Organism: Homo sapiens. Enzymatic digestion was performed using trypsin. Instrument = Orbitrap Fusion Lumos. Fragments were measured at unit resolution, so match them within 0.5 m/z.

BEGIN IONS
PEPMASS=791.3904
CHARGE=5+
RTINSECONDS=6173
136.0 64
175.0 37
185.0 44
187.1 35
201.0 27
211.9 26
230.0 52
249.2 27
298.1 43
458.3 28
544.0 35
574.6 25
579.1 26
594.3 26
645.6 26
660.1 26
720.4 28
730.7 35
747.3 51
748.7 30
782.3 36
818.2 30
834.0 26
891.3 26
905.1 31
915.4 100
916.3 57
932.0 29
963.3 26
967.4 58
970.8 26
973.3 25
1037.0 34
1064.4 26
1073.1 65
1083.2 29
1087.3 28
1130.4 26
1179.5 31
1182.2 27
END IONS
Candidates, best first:
#1 YLSDHSFLVSQGDREQAPNLVYM(ox)VTGNPASDEIKR (confidence 0.90)
Mods: oxidation on M23 | Formula: C171H266N48O58S | Calculated monoisotopic mass: 3951.9061 Da | Error: +2.4 ppm | Share of listed intensity explained: 54% | Backbone bonds with an ion: 12 of 34 | Species: Homo sapiens | Residues whose order the peaks leave open: Y1-L8, V9-Q16, P18-N19, L20-V21, Y22-V24, G26-N27, D31-K34
Assignments:
m/z 136.0: immonium Y
m/z 175.0: y1
m/z 249.2: a2
m/z 458.3: y8^2
m/z 544.0: y10^2
m/z 594.3: y11^2
m/z 645.6: b17^3
m/z 660.1: y5
m/z 747.3: y6
m/z 818.2: y7
m/z 905.1: y16^2
m/z 915.4: y8
m/z 916.3: y8+i
m/z 932.0: b16^2
m/z 963.3: b8
m/z 967.4: b17^2
m/z 1064.4: b19-17^2 or b19-18^2
m/z 1073.1: b19^2
m/z 1179.5: b21^2